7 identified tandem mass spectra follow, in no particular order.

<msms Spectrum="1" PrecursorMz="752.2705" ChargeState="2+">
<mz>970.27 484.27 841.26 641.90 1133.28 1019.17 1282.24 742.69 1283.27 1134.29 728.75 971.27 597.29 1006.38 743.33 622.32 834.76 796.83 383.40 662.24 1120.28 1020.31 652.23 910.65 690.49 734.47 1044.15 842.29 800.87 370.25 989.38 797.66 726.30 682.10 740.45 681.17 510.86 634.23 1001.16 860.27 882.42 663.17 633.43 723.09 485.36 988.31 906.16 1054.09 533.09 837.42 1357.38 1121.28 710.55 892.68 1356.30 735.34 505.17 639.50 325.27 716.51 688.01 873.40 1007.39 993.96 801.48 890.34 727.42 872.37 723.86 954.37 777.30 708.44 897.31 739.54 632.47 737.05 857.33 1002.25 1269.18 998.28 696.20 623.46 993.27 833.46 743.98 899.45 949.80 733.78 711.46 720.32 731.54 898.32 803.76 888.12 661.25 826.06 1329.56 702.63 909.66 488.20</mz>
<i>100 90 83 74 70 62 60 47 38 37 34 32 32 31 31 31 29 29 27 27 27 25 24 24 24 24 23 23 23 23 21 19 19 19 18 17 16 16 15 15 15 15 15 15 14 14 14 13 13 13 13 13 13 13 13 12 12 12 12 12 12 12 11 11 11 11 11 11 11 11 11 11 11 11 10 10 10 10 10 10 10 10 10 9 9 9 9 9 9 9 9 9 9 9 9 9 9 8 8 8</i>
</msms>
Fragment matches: 484.27 y4, 597.29 y5, 726.30 y6, 841.26 y7, 970.27 y8, 1133.28 y9, 1282.24 y10, 641.90 y10(2+), 533.09 b4, 662.24 b5, 906.16 b7, 1019.17 b8, 1120.28 b9, 1269.18 b10, 1356.30 b11, 888.12 b7-18, 1001.16 b8-18, 742.69 prec-18(2+), 485.36 y4 M+1, 663.17 b5 M+1, 727.42 y6 M+1, 842.29 y7 M+1, 971.27 y8 M+1, 1002.25 b8-18 M+1, 1020.31 b8 M+1, 1121.28 b9 M+1, 1134.29 y9 M+1, 1283.27 y10 M+1, 1357.38 b11 M+1
Peptide call: GYC(mmts)YEDEITC(mmts)SK as its M+1 isotope
Est. probability: 0.99
Modifications: methylthio (MMTS) blocking on C3 and methylthio (MMTS) blocking on C10

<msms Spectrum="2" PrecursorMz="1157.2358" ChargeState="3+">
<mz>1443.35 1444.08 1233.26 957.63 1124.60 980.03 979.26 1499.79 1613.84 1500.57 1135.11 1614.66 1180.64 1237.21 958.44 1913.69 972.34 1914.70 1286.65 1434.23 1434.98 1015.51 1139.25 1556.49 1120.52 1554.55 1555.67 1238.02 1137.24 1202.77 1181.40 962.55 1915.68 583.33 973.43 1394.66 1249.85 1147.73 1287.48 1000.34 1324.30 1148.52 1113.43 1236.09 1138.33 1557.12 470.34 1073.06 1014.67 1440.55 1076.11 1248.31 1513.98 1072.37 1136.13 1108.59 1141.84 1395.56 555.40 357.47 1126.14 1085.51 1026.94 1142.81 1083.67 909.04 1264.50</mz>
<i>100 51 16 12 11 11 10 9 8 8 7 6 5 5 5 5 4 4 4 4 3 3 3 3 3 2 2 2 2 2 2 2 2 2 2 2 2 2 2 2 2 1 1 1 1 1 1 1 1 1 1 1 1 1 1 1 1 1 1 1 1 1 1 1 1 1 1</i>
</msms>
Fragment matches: 1120.52 y10, 957.63 y17(2+), 1137.24 y20(2+), 1180.64 y21(2+), 1237.21 y22(2+), 1286.65 y23(2+), 1443.35 y26(2+), 962.55 y26(3+), 1499.79 y27(2+), 1556.49 y28(2+), 1613.84 y29(2+), 1554.55 b14, 1434.23 y26-18(2+), 1555.67 b14 M+1
Peptide call: LQDLLPSEVLSEDDPSLQRPDAEEIAETTEK as its M+2 isotope
Est. probability: 0.99
Modifications: none

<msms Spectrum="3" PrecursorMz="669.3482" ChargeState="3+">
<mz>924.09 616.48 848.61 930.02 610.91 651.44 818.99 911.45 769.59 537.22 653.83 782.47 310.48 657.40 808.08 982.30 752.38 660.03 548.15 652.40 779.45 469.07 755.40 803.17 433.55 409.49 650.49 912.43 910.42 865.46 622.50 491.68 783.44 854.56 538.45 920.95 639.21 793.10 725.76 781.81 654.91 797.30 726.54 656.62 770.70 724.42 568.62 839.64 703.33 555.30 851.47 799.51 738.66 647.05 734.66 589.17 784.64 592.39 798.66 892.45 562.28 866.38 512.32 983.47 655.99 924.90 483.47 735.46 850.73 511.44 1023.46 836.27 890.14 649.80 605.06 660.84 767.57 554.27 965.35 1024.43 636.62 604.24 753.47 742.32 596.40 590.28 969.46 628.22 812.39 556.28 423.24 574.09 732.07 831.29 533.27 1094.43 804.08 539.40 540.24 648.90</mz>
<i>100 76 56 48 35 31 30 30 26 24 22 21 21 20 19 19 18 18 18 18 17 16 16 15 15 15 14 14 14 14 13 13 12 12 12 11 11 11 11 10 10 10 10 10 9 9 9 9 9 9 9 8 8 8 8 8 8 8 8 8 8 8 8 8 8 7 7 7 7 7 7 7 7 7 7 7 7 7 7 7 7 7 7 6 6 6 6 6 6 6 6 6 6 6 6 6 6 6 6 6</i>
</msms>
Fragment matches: 537.22 y4, 782.47 y6, 911.45 y7, 982.30 y8, 605.06 y10(2+), 818.99 y14(2+), 924.09 y16(2+), 555.30 b6, 797.30 b8, 910.42 b9, 1023.46 b10, 512.32 b10(2+), 848.61 b16(2+), 930.02 b17(2+), 779.45 b8-18, 548.15 b11(2+) or y9(2+), 783.44 y6 M+1, 912.43 y7 M+1, 983.47 y8 M+1
Peptide call: GTPIGEIEIIAENMQVYK as its M+1 isotope
Est. probability: 0.99
Modifications: none

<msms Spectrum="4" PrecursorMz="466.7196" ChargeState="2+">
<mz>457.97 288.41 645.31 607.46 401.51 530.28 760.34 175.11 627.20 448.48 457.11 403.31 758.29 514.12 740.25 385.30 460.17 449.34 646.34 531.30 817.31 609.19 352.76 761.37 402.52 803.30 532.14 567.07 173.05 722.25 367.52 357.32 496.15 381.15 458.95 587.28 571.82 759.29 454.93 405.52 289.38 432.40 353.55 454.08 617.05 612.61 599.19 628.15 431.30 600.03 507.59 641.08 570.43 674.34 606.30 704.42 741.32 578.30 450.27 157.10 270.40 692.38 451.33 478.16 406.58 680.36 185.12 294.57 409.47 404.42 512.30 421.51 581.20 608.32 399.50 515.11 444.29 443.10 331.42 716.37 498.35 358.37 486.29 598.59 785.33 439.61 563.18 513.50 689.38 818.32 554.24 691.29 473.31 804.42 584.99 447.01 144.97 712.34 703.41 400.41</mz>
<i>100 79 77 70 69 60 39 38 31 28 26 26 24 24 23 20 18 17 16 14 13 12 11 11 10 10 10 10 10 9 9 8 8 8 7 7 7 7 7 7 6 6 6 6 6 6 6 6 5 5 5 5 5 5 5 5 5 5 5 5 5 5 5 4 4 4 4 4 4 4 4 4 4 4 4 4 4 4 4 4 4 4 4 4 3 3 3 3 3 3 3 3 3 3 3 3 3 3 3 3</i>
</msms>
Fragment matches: 175.11 y1, 288.41 y2, 401.51 y3, 530.28 y4, 645.31 y5, 760.34 y6, 817.31 y7, 173.05 b2, 403.31 b4, 758.29 b7, 512.30 y4-18, 514.12 b5-18, 627.20 b6-18, 740.25 b7-18, 144.97 a2, 457.97 prec-18(2+), 402.52 y3 M+1, 404.42 b4 M+1, 531.30 y4 M+1, 646.34 y5 M+1, 759.29 b7 M+1, 761.37 y6 M+1, 818.32 y7 M+1
Peptide call: N(deam)GDDEIIR
Est. probability: 0.98
Modifications: deamidation on N1 | Precursor mass error: -0.0 ppm

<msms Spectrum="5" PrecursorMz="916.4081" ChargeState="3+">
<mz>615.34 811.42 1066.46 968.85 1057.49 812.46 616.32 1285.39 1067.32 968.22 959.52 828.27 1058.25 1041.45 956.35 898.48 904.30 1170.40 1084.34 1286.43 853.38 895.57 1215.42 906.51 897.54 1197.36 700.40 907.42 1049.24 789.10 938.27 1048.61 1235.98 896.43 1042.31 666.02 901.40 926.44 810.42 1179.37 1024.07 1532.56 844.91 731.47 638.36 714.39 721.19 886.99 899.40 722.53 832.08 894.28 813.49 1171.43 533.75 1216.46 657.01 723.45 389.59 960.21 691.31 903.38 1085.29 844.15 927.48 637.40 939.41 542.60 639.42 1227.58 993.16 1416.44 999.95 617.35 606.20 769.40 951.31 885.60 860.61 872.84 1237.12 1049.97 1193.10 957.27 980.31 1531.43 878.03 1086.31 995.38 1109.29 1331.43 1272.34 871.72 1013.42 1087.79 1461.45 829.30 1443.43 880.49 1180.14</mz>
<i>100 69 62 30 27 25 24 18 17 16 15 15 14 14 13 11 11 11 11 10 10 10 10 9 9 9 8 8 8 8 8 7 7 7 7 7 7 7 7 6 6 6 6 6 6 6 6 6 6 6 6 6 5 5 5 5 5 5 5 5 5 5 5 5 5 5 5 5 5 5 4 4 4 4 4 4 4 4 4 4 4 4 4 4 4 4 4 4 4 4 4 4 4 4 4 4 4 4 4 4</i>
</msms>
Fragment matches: 615.34 y5, 714.39 y6, 811.42 y7, 926.44 y8, 1041.45 y9, 1170.40 y10, 1285.39 y11, 1416.44 y12, 1531.43 y13, 895.57 y16(2+), 828.27 b7, 956.35 b8, 1013.42 b9, 1084.34 b10, 1215.42 b11, 1461.45 b13, 853.38 b15(2+), 968.85 b17(2+), 1066.46 b19(2+), 1235.98 b22(2+), 995.38 b9-18, 1197.36 b11-18, 1057.49 b19-18(2+), 700.40 b6 or y12-17(2+), 959.52 b17-18(2+) or y17(2+), 616.32 y5 M+1, 812.46 y7 M+1, 829.30 b7 M+1, 927.48 y8 M+1, 957.27 b8 M+1, 1042.31 y9 M+1, 1085.29 b10 M+1, 1171.43 y10 M+1, 1216.46 b11 M+1
Peptide call: ERATNQQQGAMDMDEDDPVPEITR as its M+1 isotope
Est. probability: 0.99
Modifications: none

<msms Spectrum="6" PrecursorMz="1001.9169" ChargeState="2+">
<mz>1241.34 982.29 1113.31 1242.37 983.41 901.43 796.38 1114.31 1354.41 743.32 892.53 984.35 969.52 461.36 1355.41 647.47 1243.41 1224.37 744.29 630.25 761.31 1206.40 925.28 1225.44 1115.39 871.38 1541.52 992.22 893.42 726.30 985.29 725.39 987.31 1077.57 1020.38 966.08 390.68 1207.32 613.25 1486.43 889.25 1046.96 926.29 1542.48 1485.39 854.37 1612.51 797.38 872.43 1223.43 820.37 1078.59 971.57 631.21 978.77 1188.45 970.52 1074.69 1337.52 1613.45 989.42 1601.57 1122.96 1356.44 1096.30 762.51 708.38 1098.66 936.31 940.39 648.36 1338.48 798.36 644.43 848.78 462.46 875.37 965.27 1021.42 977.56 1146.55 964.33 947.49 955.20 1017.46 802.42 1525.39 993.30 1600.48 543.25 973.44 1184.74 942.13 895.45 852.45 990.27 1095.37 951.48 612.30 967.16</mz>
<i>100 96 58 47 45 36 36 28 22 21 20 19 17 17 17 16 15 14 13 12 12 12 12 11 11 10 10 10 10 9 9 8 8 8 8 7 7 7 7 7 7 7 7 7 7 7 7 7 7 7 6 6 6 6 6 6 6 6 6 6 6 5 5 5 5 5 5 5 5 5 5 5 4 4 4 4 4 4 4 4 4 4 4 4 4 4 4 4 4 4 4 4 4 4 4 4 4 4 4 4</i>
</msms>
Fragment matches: 461.36 y4, 647.47 y5, 796.38 y6, 925.28 y7, 982.29 y8, 1113.31 y9, 1241.34 y10, 1354.41 y11, 1485.39 y12, 1600.48 y13, 901.43 y15(2+), 761.31 b7, 889.25 b8, 1020.38 b9, 1077.57 b10, 1206.40 b11, 1541.52 b13, 1612.51 b14, 964.33 y8-18, 965.27 y8-17, 1095.37 y9-18, 1096.30 y9-17, 1223.43 y10-18, 1224.37 y10-17, 892.53 y15-18(2+), 871.38 b8-18, 1188.45 b11-18, 630.25 b6-18 or y5-17, 743.32 b7-18 or y12(2+), 992.22 prec-18(2+), 462.46 y4 M+1, 797.38 y6 M+1, 926.29 y7 M+1, 983.41 y8 M+1, 1021.42 b9 M+1, 1078.59 b10 M+1, 1114.31 y9 M+1, 1207.32 b11 M+1, 1225.44 y10-17 M+1, 1242.37 y10 M+1, 1486.43 y12 M+1, 1542.48 b13 M+1, 1613.45 b14 M+1
Peptide call: TVSNDMIQMGEC(mmts)WANTR as its M+1 isotope
Est. probability: 0.99
Modifications: methylthio (MMTS) blocking on C12

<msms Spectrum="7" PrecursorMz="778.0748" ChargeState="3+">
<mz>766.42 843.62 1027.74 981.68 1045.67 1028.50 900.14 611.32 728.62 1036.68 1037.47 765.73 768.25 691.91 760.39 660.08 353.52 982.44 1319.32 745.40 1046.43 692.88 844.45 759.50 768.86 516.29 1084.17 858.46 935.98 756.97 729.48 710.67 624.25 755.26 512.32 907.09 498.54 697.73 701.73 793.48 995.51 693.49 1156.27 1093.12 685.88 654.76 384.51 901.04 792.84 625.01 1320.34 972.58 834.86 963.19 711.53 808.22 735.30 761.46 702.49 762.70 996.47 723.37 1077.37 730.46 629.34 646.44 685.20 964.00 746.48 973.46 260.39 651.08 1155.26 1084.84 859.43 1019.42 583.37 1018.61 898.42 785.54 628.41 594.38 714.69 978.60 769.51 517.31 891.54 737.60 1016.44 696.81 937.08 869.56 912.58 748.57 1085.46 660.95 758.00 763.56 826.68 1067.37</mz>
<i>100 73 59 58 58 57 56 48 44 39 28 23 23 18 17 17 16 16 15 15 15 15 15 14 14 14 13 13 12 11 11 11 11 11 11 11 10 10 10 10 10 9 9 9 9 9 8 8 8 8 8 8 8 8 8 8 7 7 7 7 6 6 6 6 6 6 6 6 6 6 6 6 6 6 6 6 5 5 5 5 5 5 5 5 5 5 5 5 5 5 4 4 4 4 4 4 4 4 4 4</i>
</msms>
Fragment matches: 260.39 y2, 745.40 y7, 995.51 y9, 498.54 y9(2+), 624.25 y11(2+), 728.62 y13(2+), 792.84 y14(2+), 843.62 y15(2+), 900.14 y16(2+), 981.68 y17(2+), 654.76 y17(3+), 1045.67 y18(2+), 697.73 y18(3+), 646.44 b5, 611.32 b10(2+), 1036.68 b18(2+), 978.60 y9-17, 516.29 b4-17, 628.41 b5-18, 629.34 b5-17, 1027.74 b18-18(2+), 1084.17 b19-18(2+), 858.46 y8 or b7-18, 1093.12 b19(2+) or y19-18(2+), 517.31 b4-17 M+1, 746.48 y7 M+1, 996.47 y9 M+1
Peptide call: QLQYLTEAHHDHLTAALELK as its M+1 isotope
Est. probability: 0.99
Modifications: none

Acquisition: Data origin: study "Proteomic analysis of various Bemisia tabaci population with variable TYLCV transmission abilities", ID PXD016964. The sample originates from Bemisia tabaci. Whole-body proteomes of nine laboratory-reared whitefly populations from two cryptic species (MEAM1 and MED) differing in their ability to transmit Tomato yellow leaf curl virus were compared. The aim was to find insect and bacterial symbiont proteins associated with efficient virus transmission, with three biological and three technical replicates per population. Conditions of this sample: material: whole adult insects; medium: cotton seedlings. The proteins underwent trypsin digestion. MS/MS acquired on LTQ Orbitrap Velos. Fragments were measured at unit resolution, so match them within 0.5 m/z.